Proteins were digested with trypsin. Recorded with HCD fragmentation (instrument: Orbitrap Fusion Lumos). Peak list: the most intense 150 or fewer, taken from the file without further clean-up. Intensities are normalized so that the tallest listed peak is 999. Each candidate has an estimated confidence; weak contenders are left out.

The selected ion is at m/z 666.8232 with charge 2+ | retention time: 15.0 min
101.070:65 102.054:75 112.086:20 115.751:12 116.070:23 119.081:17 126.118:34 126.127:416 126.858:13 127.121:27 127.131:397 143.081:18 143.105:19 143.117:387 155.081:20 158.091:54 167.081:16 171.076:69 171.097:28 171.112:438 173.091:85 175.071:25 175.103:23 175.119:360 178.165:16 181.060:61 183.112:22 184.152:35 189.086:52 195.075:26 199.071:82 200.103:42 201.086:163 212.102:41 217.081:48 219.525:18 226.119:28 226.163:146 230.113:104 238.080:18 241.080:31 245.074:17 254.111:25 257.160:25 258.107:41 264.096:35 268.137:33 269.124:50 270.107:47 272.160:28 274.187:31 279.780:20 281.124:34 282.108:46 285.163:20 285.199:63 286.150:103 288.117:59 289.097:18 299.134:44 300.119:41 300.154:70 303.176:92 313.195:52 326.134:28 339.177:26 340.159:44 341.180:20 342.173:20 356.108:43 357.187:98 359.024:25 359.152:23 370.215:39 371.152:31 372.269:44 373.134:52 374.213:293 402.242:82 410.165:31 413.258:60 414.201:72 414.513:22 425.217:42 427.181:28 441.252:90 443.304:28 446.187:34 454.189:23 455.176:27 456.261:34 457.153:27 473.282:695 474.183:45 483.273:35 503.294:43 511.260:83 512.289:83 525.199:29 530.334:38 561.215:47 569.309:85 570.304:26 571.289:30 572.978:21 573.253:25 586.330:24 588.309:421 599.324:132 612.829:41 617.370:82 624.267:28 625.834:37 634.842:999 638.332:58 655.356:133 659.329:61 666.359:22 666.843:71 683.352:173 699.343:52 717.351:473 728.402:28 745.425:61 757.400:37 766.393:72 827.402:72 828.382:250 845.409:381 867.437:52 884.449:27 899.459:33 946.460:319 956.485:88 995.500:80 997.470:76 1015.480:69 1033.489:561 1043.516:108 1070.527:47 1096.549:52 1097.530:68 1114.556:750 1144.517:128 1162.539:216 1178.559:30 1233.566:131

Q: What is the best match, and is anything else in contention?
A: VAESTQEDVAQR
P(correct): 99%

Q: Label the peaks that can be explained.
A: immonium Q at 101.07, immonium E at 102.05, immonium R-NH3 at 112.09, a2 at 143.12, y1-NH3 at 158.09, internal-ST-H2O at 171.08, b2 at 171.11, internal-AE-CO at 173.09, y1 at 175.12, internal-ST at 189.09, internal-ES-H2O at 199.07, internal-AQ at 200.10, internal-AE at 201.09, internal-TQ-H2O at 212.10, internal-ES at 217.08, internal-TQ at 230.11, internal-ED at 245.07, internal-QE at 258.11, internal-AES-H2O at 270.11, a3 at 272.16, y2-NH3 at 286.15, internal-AES at 288.12, b3 at 300.15, y2 at 303.18, y3-NH3 at 357.19, internal-TQE at 359.15, internal-QED at 373.13, y3 at 374.21, y7-H2O²⁺ at 414.20, internal-ESTQ at 446.19, y4 at 473.28, internal-TQED at 474.18, y5-H2O at 570.30, y10-NH3²⁺ at 573.25, y5 at 588.31, y6-H2O at 699.34, y6 at 717.35, y7-H2O at 827.40, y7-NH3 at 828.38, y7 at 845.41, y8 at 946.46, y9-H2O at 1015.48, y9 at 1033.49, y10-H2O at 1144.52, y10 at 1162.54, y11 at 1233.57

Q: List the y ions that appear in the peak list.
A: y1, y2, y3, y4, y5, y6, y7, y8, y9, y10 and y11.